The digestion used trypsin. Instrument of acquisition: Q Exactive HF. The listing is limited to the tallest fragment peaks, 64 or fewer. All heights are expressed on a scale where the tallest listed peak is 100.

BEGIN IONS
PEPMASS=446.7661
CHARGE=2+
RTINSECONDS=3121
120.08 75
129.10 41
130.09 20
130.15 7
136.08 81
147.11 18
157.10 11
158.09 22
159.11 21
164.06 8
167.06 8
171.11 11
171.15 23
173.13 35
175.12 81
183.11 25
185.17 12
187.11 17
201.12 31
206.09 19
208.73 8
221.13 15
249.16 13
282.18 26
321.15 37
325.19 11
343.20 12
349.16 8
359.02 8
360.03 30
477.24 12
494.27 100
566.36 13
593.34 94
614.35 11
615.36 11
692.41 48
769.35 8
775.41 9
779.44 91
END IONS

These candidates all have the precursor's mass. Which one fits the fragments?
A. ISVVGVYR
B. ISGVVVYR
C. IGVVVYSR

The answer is A.

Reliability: near certain, 99%
Fragment annotation: internal-VG-CO 129.10; Y immonium 136.08; internal-VG 157.10; y1-NH3 158.09; internal-SV-CO 159.11; a2 173.13; y1 175.12; b2-H2O 183.11; internal-SV 187.11; b2 201.12; b3-H2O 282.18; y2-NH3 321.15; internal-SVVG 343.20; y4-NH3 477.24; y4 494.27; y5 593.34; y6 692.41; y7 779.44